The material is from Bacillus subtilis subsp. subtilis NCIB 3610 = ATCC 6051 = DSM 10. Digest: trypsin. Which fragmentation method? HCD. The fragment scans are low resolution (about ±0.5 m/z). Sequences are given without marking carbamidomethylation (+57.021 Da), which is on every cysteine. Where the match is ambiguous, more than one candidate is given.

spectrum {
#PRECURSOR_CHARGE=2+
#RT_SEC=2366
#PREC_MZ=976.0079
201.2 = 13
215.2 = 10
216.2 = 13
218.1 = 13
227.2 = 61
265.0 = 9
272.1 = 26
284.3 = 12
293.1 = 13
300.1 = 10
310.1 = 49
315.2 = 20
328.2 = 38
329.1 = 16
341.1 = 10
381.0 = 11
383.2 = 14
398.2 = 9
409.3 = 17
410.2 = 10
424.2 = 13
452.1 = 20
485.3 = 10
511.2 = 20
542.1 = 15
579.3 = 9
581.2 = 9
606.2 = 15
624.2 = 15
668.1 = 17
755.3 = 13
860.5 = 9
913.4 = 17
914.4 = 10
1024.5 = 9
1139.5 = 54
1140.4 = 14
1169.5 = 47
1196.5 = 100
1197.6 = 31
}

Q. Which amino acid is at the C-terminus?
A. K (lysine).

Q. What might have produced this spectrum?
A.
  LITVNTLGPEGTSSEYAAK: high

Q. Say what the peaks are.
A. [(218.1, "y2"), (227.2, "b2"), (272.1, "y3-17"), (300.1, "a3"), (310.1, "b3-18"), (328.2, "b3"), (409.3, "b4-18"), (452.1, "y4"), (581.2, "y5"), (624.2, "b6-18"), (668.1, "y6"), (755.3, "y7 or b7"), (913.4, "y9"), (914.4, "y9 M+1"), (1024.5, "y10-18"), (1139.5, "y11"), (1140.4, "y11 M+1"), (1196.5, "y12 or b12")]

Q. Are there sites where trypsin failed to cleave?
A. No, none.